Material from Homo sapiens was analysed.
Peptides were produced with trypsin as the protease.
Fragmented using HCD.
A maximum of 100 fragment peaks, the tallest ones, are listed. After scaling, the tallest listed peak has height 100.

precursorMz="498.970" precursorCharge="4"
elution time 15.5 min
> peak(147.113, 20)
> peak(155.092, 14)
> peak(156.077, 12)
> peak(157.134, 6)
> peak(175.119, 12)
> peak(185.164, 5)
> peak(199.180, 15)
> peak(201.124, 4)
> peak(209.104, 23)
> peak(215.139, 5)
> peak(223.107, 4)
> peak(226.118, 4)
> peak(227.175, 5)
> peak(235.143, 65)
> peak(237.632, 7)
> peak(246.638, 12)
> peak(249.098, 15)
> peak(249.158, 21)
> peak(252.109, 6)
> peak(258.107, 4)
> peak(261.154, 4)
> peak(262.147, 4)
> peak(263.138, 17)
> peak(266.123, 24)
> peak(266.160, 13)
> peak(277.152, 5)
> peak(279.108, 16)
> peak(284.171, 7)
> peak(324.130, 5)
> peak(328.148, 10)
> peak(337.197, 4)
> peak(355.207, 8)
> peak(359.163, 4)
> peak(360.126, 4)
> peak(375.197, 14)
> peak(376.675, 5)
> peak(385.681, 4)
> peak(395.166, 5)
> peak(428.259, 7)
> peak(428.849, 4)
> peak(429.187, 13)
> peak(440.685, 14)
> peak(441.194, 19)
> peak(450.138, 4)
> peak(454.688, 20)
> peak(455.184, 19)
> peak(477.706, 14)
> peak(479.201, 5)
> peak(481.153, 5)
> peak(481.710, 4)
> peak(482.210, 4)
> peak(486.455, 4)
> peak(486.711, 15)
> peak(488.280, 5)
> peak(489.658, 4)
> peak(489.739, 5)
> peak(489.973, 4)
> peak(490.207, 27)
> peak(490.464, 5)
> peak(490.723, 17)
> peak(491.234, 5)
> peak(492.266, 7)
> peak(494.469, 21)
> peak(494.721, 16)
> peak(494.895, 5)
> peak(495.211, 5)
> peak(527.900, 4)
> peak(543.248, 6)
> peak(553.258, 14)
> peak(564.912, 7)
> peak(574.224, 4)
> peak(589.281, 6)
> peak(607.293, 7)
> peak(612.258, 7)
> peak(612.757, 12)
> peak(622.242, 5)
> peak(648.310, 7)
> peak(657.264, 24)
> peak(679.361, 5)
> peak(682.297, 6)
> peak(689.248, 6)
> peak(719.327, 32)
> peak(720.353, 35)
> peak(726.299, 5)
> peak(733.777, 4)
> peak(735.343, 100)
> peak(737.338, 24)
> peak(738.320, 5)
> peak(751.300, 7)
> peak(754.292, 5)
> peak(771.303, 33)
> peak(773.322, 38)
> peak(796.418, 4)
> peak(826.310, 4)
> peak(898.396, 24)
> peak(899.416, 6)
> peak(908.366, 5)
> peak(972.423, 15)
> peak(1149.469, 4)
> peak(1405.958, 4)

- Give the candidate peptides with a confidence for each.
  HQEFDNHIN(+0.98)SYDHAHK
Match confidence: firm
Competing matches: -

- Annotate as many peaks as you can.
  147.113  y1
246.638  y4++
249.098  b2-NH3
266.123  b2
266.160  y2-H2O
284.171  y2
324.130  int. DHA
337.197  y3-H2O
355.207  y3
376.675  y6-H2O++
385.681  y6++
395.166  b3
454.688  b7++
477.706  y8-H2O++
481.153  int. N(+0.98)SYD
486.711  y8++
492.266  y4
494.469  p-H2O++++
494.721  p-H2O++++ 13C
543.248  y9++
589.281  y5-H2O
607.293  y5
612.258  b10++
657.264  b5
751.300  b12++
771.303  b6
908.366  b7
972.423  y8

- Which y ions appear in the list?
  y1, y2, y3, y4, y5, y6, y8 and y9.